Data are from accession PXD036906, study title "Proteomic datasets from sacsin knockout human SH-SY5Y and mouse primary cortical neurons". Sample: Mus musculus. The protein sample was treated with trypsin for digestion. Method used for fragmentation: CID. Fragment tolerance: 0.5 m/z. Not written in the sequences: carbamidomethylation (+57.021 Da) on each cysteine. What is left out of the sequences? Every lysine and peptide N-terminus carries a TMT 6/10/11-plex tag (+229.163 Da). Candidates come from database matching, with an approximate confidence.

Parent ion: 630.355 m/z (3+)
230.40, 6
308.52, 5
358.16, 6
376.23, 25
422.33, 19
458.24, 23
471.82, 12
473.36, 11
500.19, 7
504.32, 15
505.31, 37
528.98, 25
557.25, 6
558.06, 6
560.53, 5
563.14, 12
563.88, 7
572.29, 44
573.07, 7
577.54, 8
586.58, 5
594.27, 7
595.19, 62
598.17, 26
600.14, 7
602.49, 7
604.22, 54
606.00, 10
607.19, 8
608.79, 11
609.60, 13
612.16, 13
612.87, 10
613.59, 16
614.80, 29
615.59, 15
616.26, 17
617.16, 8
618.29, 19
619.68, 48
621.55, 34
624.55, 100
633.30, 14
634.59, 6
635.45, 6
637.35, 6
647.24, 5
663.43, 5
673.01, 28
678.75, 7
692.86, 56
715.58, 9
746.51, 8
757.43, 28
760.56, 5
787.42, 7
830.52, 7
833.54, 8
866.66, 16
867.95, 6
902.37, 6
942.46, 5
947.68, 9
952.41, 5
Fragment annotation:
376.23  y1 +K
505.31  y2 +E
633.30  y3 +Q
746.51  y4 +L
833.54  y5 +S
947.68  y6 +N
422.33  b5^2+
942.46  b6 +V
471.82  b6^2+
528.98  b7^2+ +N
572.29  b8^2+ +S
692.86  b10^2+ +LQ
757.43  b11^2+ +E
616.26  y3-NH3
624.55  precursor-H2O^3+
617.16  y3-NH3 isotope
Likeliest peptide: RAEQEVNSLQEK
Match probability: 99%
PTMs: only the fixed ones
Bond coverage: 7 of 11
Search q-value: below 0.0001
Protein: Ecotropic viral integration site 5 protein (Evi5, P97366)
Precursor neutral mass: 1888.043 Da